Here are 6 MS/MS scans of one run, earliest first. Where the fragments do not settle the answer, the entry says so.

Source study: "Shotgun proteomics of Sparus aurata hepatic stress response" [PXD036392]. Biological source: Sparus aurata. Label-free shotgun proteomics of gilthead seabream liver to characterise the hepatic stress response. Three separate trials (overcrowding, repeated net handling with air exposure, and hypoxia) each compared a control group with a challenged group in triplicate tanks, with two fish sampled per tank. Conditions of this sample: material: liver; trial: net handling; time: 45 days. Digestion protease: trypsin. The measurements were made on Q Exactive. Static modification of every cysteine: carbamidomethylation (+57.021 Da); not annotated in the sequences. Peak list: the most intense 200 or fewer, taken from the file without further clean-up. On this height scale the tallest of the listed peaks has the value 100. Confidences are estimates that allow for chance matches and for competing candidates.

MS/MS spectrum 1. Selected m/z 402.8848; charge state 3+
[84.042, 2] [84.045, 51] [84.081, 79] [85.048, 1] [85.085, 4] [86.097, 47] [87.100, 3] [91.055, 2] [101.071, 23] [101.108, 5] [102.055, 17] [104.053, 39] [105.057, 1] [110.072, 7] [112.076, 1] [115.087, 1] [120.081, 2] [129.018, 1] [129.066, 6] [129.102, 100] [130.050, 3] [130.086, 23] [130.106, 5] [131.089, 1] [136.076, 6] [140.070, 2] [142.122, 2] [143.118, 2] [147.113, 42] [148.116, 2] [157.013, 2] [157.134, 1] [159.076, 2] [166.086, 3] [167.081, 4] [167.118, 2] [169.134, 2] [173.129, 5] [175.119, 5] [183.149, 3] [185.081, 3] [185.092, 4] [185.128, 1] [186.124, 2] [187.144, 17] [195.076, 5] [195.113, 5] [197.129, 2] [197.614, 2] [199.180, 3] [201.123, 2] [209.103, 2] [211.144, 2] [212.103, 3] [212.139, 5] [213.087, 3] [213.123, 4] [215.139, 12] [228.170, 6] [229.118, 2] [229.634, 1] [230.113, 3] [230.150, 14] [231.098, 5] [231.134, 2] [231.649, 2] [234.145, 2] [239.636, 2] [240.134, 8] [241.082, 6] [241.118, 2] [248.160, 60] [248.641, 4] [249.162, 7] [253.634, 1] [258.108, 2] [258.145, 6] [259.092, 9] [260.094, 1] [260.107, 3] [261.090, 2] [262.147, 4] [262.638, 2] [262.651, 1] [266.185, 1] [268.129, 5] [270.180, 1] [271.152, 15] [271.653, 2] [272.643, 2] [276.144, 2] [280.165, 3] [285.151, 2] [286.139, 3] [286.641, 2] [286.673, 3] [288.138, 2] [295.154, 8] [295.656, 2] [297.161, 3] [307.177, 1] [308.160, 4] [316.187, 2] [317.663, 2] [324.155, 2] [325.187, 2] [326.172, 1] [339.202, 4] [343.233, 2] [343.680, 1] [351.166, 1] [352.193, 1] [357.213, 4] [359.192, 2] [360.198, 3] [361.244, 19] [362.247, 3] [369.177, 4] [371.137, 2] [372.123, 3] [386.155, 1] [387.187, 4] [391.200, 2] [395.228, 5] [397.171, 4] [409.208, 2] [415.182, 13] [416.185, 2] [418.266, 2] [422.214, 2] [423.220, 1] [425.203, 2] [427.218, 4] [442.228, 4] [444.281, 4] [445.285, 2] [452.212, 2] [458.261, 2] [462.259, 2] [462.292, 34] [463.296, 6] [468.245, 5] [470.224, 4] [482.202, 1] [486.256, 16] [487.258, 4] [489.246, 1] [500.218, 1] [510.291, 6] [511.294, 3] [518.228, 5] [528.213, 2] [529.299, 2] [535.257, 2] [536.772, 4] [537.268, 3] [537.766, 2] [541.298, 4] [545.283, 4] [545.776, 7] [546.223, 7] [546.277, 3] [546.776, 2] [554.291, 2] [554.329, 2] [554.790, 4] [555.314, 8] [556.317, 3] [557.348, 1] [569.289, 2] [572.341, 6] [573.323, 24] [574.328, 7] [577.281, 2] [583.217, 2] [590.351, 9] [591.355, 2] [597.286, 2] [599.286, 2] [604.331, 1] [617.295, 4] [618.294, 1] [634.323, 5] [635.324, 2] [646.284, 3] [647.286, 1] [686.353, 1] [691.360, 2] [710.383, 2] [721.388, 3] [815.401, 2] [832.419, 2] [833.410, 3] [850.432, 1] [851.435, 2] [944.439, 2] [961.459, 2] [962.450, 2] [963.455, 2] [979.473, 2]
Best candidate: VKEEMQTLTK (prob. 99%)
Calculated mass: 1205.6326 Da
Bonds covered: 9 of 9
Protein match: Dihydropyrimidinase (DPYS, A0A671VKB0)
Assigned peaks: 147.113 y_1 +K, 248.160 y_2 +T, 361.244 y_3 +L, 462.292 y_4 +T, 231.649 y_4++, 590.351 y_5 +Q, 721.388 y_6 +M, 850.432 y_7 +E, 979.473 y_8 +E, 554.291 y_9++ +K, 228.170 b_2 +VK, 357.213 b_3 +E, 486.256 b_4 +E, 617.295 b_5 +M, 129.102 y_1-H2O, 130.086 y_1-NH3, 230.150 y_2-H2O, 231.134 y_2-NH3, 343.233 y_3-H2O, 444.281 y_4-H2O, 572.341 y_5-H2O, 573.323 y_5-NH3, 286.673 y_5-H2O++, 352.193 y_6-H2O++, 832.419 y_7-H2O, 833.410 y_7-NH3, 961.459 y_8-H2O, 962.450 y_8-NH3, 545.283 y_9-H2O++, 545.776 y_9-NH3++, 211.144 b_2-NH3, 339.202 b_3-H2O, 468.245 b_4-H2O, 599.286 b_5-H2O, 458.261 a_4, 316.187 internal TLT, 369.177 internal KEE-H2O, 387.187 internal KEE, 518.228 internal KEEM, 84.045 imm E-H2O, 84.081 imm K-NH3, 86.097 imm L/I, 101.071 imm Q, 101.108 imm K, 102.055 imm E, 104.053 imm M, 85.048 imm E-H2O isotope, 85.085 imm K-NH3 isotope, 87.100 imm L/I isotope, 105.057 imm M isotope, 130.106 y_1-H2O isotope, 131.089 y_1-NH3 isotope, 148.116 y_1 isotope, 249.162 y_2 isotope, 362.247 y_3 isotope, 445.285 y_4-H2O isotope, 463.296 y_4 isotope, 487.258 b_4 isotope, 546.277 y_9-NH3++ isotope, 546.776 y_9-NH3++ 2nd isotope, 574.328 y_5-NH3 isotope, 591.355 y_5 isotope, 618.294 b_5 isotope, 963.455 y_8-NH3 isotope

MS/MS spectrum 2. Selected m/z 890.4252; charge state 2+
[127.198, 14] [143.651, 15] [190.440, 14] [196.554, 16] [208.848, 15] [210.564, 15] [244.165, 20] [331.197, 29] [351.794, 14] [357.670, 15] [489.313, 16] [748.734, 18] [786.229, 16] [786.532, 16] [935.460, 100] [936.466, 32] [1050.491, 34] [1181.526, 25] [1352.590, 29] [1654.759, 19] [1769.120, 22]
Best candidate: VSLQGNMDPCALYSPK (prob. 90%)
Calculated mass: 1778.8331 Da
Bonds covered: 6 of 15
Protein match: Uroporphyrinogen decarboxylase (UROD, A0A671WWX7)
Assigned peaks: 244.165 y_2 +PK, 331.197 y_3 +S, 935.460 y_8, 1050.491 y_9 +D, 1181.526 y_10 +M, 1352.590 y_12 +GN, 936.466 y_8 isotope

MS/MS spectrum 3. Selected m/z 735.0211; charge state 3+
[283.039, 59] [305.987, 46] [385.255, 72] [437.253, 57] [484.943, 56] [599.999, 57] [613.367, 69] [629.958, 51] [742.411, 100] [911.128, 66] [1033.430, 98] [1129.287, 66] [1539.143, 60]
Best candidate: WTRPDMMDVTEVEVELPR (prob. 60%)
Assigned peaks: 385.255 y_3 +LPR, 613.367 y_5 +VE, 742.411 y_6 +E, 1033.430 b_8

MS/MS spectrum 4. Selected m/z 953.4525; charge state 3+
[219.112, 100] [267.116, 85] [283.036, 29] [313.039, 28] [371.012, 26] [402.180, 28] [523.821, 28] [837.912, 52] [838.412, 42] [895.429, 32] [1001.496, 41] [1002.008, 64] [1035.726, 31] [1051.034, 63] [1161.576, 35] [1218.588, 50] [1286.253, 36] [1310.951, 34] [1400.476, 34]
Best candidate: YMQDGYVVLDGLLSAQECDELRQR (prob. 60%)
Assigned peaks: 837.912 y_14++, 895.429 y_15++ +D, 1001.496 y_17++ +VL, 1051.034 y_18++ +V, 1218.588 y_21++ +DGY, 267.116 a_2, 838.412 y_14++ isotope

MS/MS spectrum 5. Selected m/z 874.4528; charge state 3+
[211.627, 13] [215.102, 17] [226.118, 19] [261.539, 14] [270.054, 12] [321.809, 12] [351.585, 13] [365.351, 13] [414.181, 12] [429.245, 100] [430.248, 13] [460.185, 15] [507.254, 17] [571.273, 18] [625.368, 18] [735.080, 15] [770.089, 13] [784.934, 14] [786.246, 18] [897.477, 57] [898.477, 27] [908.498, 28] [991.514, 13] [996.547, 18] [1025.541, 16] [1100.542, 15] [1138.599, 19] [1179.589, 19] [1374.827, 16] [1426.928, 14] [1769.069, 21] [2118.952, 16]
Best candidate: VDMNLTDLLGELQRDPWPVPQGK (prob. 90%)
Calculated mass: 2620.3319 Da
Bonds covered: 6 of 22
Protein match: Protein transport protein SEC23 (SEC23B, A0A671TXD4)
Assigned peaks: 429.245 y_4, 625.368 y_6 +PV, 908.498 y_8 +PW, 1138.599 y_20++, 215.102 b_2 +VD, 460.185 b_4 +MN, 430.248 y_4 isotope

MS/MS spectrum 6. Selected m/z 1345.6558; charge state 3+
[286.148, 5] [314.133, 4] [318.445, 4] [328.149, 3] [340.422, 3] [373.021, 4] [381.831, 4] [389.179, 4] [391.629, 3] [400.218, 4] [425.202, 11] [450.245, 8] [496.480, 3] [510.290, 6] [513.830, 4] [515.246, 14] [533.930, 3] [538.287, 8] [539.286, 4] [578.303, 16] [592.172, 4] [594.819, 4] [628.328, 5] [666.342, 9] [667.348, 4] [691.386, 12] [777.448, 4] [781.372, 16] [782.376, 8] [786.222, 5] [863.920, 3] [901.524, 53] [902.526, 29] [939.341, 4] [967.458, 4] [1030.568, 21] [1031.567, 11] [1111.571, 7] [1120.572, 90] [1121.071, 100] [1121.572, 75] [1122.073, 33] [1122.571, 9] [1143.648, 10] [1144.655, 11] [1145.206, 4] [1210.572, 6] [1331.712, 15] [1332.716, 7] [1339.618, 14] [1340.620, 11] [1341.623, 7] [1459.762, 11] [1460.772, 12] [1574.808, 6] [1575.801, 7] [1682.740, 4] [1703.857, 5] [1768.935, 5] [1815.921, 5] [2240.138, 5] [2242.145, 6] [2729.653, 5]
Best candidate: DLTNAISDFMDCSIVIPPTEIQDQGMLEPIIQFQR (prob. 90%)
Calculated mass: 4033.9475 Da
Bonds covered: 13 of 34
Protein match: Anion exchange protein (SLC4A1, A0A671YMR7)
Assigned peaks: 450.245 y_3 +FQR, 578.303 y_4 +Q, 691.386 y_5 +I, 901.524 y_7 +PI, 1030.568 y_8 +E, 1143.648 y_9 +L, 1331.712 y_11 +GM, 1459.762 y_12 +Q, 1574.808 y_13 +D, 2240.138 y_19, 1120.572 y_19++, 515.246 b_5, 628.328 b_6 +I, 1682.740 b_15, 286.148 y_2-NH3, 1111.571 y_19-H2O++, 328.149 internal PTE, 400.218 internal LTNA, 425.202 internal PPTE, 538.287 internal PPTEI, 666.342 internal PPTEIQ, 539.286 internal PPTEI isotope, 667.348 internal PPTEIQ isotope, 902.526 y_7 isotope, 1031.567 y_8 isotope, 1121.071 y_19++ isotope, 1121.572 y_19++ 2nd isotope, 1122.073 y_19++ 3rd isotope, 1144.655 y_9 isotope, 1332.716 y_11 isotope, 1460.772 y_12 isotope, 1575.801 y_13 isotope